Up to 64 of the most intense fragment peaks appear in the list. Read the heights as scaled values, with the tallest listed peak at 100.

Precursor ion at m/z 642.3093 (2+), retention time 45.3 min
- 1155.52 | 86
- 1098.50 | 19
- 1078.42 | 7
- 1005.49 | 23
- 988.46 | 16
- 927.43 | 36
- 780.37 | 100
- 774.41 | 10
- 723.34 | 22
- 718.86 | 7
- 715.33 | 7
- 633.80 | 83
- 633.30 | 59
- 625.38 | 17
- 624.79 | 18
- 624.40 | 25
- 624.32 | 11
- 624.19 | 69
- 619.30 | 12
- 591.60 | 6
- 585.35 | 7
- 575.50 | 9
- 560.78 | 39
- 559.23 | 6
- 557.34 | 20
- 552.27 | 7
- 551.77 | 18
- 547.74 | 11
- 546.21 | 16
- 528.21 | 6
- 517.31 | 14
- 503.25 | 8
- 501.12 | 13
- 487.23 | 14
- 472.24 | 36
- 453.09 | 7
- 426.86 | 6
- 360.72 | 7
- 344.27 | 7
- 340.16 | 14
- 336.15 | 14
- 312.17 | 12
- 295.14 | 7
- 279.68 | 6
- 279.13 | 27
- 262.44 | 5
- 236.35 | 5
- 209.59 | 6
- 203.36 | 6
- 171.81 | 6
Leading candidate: KGGNFGGRSSGPY
Posterior probability: 99%
Could also be: none
Mods: none
Formula: C55H82N18O18
Calculated mass: 1282.6054 Da
Matched intensity: 55%
Bond coverage: 9 of 12
Order not fixed by the main ion series: G3-N4, G7-R8
Ion assignments: 279.13: y2, 336.15: y3, 723.34: y7, 780.37: y8, 927.43: y9, 1098.50: y11, 1155.52: y12, 774.41: b8, 1005.49: b11, 503.25: b11²⁺, 551.77: b12²⁺, 340.16: b4-NH3, 487.23: b5-NH3, 988.46: b11-NH3, 633.30: prec-H2O²⁺, 633.80: prec-NH3²⁺

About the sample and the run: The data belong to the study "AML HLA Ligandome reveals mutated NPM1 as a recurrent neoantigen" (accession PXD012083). In terms of species, the sample is from Homo sapiens. Conditions of this sample: material: peripheral blood mononuclear cells; clinical group: acute myeloid leukemia; extract: HLA-bound peptides (immunoprecipitation). Data were acquired on peptides that had not been treated with a protease. Spectra were acquired by CID fragmentation.